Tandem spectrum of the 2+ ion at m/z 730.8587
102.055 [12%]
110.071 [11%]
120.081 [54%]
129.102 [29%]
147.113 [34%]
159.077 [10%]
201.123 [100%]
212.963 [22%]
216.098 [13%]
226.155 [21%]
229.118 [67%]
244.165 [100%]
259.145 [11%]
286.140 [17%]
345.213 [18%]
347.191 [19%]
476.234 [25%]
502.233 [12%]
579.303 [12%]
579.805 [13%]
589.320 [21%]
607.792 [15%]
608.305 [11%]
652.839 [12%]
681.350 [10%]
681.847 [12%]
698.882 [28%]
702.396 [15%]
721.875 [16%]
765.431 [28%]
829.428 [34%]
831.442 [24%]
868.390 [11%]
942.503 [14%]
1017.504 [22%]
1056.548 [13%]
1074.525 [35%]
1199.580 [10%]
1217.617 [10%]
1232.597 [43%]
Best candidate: VEGTGGEELLEAEK
How sure: 0.99
PTMs: none
Calculated monoisotopic mass: 1459.7042 Da
Mass error: -0.9 ppm
Cleavages seen: 10 of 13
Protein: Paralemmin 3 (PALM3, A0A3Q1LZW1)
Location: 565-578
Observed mass: 1459.703 Da
Stretches of unproven order: V1-E2, G6-E7, A12-E13
Fragment ions: 102.055 is imm E, 129.102 is y_1-H2O, 147.113 is y_1, 159.077 is internal GT, 201.123 is a_2, 216.098 is internal GTG, 229.118 is b_2, 286.140 is b_3, 347.191 is y_3, 476.234 is y_4, 589.320 is y_5, 607.792 is y_12-H2O++, 702.396 is y_6, 831.442 is y_7, 1017.504 is y_9, 1074.525 is y_10, 1232.597 is y_12

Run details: The sample was sourced from Bos taurus. Sample conditions: strain: German Holstein; material: kidney cortex and medulla; medium: total mixed ration, 15% crude protein. Protein cleavage by trypsin. The mass spectrometer was Q Exactive HF.